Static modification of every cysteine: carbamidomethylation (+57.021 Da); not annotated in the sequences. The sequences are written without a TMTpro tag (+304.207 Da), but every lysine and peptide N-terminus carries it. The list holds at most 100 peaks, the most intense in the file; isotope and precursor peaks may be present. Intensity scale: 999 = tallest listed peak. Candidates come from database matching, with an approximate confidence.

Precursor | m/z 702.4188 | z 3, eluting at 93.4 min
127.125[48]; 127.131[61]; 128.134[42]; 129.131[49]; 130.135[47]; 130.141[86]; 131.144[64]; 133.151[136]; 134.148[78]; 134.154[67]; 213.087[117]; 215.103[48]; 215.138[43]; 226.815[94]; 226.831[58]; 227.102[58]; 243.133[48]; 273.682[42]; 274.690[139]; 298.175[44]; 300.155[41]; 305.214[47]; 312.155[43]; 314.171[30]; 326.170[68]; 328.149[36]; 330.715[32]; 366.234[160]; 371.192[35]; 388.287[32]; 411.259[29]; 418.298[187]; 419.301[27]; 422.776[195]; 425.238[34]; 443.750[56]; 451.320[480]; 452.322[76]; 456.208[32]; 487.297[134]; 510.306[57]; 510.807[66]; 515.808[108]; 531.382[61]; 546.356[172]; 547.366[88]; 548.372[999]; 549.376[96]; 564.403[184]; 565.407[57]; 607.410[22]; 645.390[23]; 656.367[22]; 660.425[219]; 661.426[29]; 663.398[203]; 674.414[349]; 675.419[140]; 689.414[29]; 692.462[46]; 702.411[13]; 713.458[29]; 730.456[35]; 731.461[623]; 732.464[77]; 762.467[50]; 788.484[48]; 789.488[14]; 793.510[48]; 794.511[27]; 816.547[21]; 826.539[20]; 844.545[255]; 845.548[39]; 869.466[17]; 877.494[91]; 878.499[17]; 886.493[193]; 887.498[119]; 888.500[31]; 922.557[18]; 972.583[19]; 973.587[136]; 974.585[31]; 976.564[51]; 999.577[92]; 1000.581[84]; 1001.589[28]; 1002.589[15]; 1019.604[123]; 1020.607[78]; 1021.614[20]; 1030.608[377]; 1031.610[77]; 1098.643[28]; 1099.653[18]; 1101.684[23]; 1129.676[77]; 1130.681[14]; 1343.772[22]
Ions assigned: 127.13 [reporter]; 127.13 [reporter]; 128.13 [reporter]; 129.13 [reporter]; 130.14 [reporter]; 130.14 [reporter]; 131.14 [reporter]; 133.15 [reporter]; 134.15 [reporter]; 134.15 [reporter]; 213.09 [int DP]; 215.10 [int VD]; 215.14 [int LE-CO]; 243.13 [int LE]; 274.69 [y(2) 2+]; 300.16 [int LEG]; 305.21 [intact tag]; 312.16 [int VDP]; 314.17 [int LEA]; 371.19 [int ALEG]; 418.30 [b(1)]; 419.30 [b(1) M+1]; 451.32 [y(1)]; 452.32 [y(1) M+1]; 531.38 [b(2)]; 548.37 [y(2)]; 549.38 [y(2) M+1]; 645.39 [y(3)-H2O]; 660.43 [b(3)]; 661.43 [b(3) M+1]; 663.40 [y(3)]; 702.41 [parent 3+]; 713.46 [b(4)-H2O]; 731.46 [b(4)]; 732.46 [b(4) M+1]; 762.47 [y(4)]; 816.55 [a(5)]; 826.54 [b(5)-H2O]; 844.55 [b(5)]; 845.55 [b(5) M+1]; 877.49 [y(5)]; 878.50 [y(5) M+1]; 973.59 [b(6)]; 974.59 [b(6) M+1]; 976.56 [y(6)]; 1030.61 [b(7)]; 1031.61 [b(7) M+1]; 1101.68 [a(8)]; 1129.68 [b(8)]; 1130.68 [b(8) M+1]; 1343.77 [b(10)]
Best hit: LLEALEGVVDVDPK
Conf.: 0.99
PTMs: only the fixed ones; Chemical formula: C83[13C]14H163N17[15N]4O29; Theoretical neutral mass: 2104.2277 Da; Backbone bonds with an ion: 13 of 13; Observed mass: 2104.235 Da

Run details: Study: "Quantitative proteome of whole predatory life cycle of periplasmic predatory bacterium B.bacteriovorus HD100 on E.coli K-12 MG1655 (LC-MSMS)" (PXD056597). The sample material stems from Bdellovibrio bacteriovorus HD100. Conditions of this sample: strain: HD100 and K-12 MG1655; material: cell pellet; genotype: wild type; medium: Ca/HEPES buffer. Digest: trypsin. Acquired on Orbitrap Fusion Lumos.